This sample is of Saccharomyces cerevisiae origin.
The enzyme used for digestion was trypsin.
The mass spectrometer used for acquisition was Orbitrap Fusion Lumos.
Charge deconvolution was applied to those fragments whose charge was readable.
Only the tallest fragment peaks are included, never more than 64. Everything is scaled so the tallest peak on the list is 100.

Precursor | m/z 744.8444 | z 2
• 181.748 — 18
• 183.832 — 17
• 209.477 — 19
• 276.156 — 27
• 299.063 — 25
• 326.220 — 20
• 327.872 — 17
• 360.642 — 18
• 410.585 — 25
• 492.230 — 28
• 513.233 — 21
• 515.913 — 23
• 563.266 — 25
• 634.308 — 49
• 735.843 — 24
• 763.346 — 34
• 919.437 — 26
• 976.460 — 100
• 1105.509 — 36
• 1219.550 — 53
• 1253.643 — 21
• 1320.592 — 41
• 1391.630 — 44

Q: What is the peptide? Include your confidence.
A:
* PATNEGGVEAASEEK [0.99]

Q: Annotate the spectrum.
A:
976.460: y10
1219.550: y12
634.308: y6
1391.630: y14
1320.592: y13
1105.509: y11
763.346: y7
492.230: y4
276.156: y2
919.437: y9
563.266: y5
735.843: precursor-H2O^2
513.233: b5

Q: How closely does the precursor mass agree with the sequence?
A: m/z (calc) = 744.8443; error = +0.2 ppm.

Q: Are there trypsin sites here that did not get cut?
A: The peptide contains none.

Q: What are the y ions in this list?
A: y2, y4, y5, y6, y7, y9, y10, y11, y12, y13 and y14.